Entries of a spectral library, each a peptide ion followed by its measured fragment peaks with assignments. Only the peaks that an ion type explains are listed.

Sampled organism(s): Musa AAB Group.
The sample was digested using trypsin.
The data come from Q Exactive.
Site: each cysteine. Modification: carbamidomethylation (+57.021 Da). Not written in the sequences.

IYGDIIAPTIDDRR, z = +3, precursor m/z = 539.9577
- 136.076 100% [imm Y]
- 169.096 3% [AP internal]
- 175.119 19% [y1]
- 215.138 4% [TI internal]
- 227.175 3% [II internal]
- 249.159 66% [a2]
- 277.154 10% [b2]
- 286.138 22% [GDI internal]
- 313.211 3% [y2-H2O]
- 331.220 26% [y2]
- 336.119 22% [YGD internal]
- 399.227 3% [GDII internal]
- 421.207 8% [a4]
- 428.233 4% [y3-H2O]
- 436.730 20% [y7++]
- 446.246 5% [y3]
- 449.208 4% [b4]
- 472.253 21% [y8++]
- 528.793 18% [y9++]
- 542.247 7% [PTIDD internal]
- 585.335 35% [y10++]
- 671.359 74% [y12++]
- 698.350 4% [PTIDDR internal]
- 752.891 36% [y13++]
- 855.438 12% [y7-NH3]
- 872.459 10% [y7]
Est. probability: 0.99

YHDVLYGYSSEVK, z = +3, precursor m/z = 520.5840
- 110.071 10% [imm H]
- 130.085 4% [y1-NH3]
- 136.076 100% [imm Y]
- 193.097 10% [YG-CO internal]
- 221.092 5% [YG internal]
- 249.159 7% [LY-CO internal]
- 277.155 3% [LY internal]
- 304.113 5% [SSE internal]
- 462.254 8% [y4]
- 487.231 4% [a4]
- 515.224 19% [b4]
- 549.288 25% [y5]
- 600.314 4% [a5]
- 628.307 19% [b5]
- 712.348 9% [y6]
- 751.357 4% [y7-H2O]
- 769.371 26% [y7]
- 848.393 7% [b7]
- 932.437 4% [y8]
Est. probability: 0.99